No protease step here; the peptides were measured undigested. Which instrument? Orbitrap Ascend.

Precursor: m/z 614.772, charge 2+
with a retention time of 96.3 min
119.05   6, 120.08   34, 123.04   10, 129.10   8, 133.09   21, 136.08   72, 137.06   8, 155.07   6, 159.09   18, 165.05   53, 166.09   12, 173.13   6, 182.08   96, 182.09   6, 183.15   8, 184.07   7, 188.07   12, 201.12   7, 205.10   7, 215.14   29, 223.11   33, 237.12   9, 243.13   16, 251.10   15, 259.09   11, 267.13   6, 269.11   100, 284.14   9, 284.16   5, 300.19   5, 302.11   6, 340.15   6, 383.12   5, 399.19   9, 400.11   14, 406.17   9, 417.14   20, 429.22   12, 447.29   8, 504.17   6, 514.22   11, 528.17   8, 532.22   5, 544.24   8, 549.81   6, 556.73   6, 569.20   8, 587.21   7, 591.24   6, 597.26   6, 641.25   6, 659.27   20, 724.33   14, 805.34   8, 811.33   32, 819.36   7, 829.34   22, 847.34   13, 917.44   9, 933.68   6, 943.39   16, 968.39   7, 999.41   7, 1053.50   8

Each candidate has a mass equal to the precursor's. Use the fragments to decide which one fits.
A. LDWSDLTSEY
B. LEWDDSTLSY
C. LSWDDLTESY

The answer is B. For the b and y ions, the match counts are 1 for A, 7 for B and 3 for C.

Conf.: almost certain, 99%
Peaks accounted for:
mz,ion
136.08,Y immonium
159.09,W immonium
173.13,int LS-CO
182.08,y1+
201.12,int LS
215.14,a2+
243.13,b2+
251.10,y2-H2O+
269.11,y2+
302.11,int WD
417.14,int WDD
429.22,b3+
504.17,int WDDS
544.24,b4+
641.25,b5-H2O+
659.27,b5+
829.34,b7-H2O+
847.34,b7+
968.39,y8-H2O+